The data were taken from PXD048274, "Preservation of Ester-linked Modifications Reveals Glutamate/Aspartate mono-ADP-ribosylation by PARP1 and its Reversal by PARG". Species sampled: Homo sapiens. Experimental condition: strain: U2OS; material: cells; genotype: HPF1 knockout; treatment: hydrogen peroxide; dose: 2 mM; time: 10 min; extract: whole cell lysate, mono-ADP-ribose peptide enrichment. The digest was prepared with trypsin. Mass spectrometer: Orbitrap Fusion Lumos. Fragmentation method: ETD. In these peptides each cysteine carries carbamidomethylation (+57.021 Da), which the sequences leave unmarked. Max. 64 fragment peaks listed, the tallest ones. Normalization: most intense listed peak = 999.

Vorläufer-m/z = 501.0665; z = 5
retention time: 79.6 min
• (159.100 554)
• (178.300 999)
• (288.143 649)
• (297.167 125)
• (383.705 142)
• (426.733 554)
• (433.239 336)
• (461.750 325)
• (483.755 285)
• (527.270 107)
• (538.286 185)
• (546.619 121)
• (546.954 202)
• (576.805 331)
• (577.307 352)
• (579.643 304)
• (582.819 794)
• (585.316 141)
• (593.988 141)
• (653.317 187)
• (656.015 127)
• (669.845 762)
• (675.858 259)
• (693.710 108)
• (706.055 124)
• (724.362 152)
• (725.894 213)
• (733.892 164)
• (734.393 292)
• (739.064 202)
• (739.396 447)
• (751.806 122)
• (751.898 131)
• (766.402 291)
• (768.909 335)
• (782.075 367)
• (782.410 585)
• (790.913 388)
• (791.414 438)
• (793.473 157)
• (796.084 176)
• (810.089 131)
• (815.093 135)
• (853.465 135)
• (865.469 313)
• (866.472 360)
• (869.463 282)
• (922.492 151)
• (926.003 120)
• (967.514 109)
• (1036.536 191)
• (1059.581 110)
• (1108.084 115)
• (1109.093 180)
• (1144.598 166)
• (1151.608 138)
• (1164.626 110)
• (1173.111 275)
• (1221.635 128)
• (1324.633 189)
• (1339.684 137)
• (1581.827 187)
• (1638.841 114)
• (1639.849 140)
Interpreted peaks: 159.100 is z1 | 288.143 is z2 | 538.286 is z4 | 724.362 is z5 | 426.733 is z6^2+ | 483.755 is z7^2+ | 527.270 is z8^2+ | 576.805 is z9^2+ | 669.845 is z10^2+ | 733.892 is z11^2+ | 790.913 is z12^2+ | 546.619 is z13^3+ | 579.643 is z14^3+ | 297.167 is c3 | 653.317 is c6 | 766.402 is c7 | 383.705 is c7^2+ | 865.469 is c8 | 433.239 is c8^2+ | 922.492 is c9 | 461.750 is c9^2+ | 1036.536 is c10 | 1164.626 is c11 | 582.819 is c11^2+ | 675.858 is c12^2+ | 768.909 is c14^2+ | 1108.084 is c19^2+ | 739.064 is c19^3+ | 782.075 is c20^3+ | 853.465 is z6+H | 967.514 is z7+H | 1339.684 is z10+H | 1581.827 is z12+H | 1638.841 is z13+H | 546.954 is z13^3+ isotope | 577.307 is z9^2+ isotope | 734.393 is z11^2+ isotope | 739.396 is c19^3+ isotope | 782.410 is c20^3+ isotope | 791.414 is z12^2+ isotope | 1639.849 is z13+H isotope
Best candidate: HAACPVLVGNKWVSNKWLHER (99%)
Formula: C113H173N35O28S; Matched intensity: 72%; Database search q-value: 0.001; From protein: Prolyl 4-hydroxylase subunit alpha-1 (P4HA1, P13674); Measured neutral mass: 2500.296 Da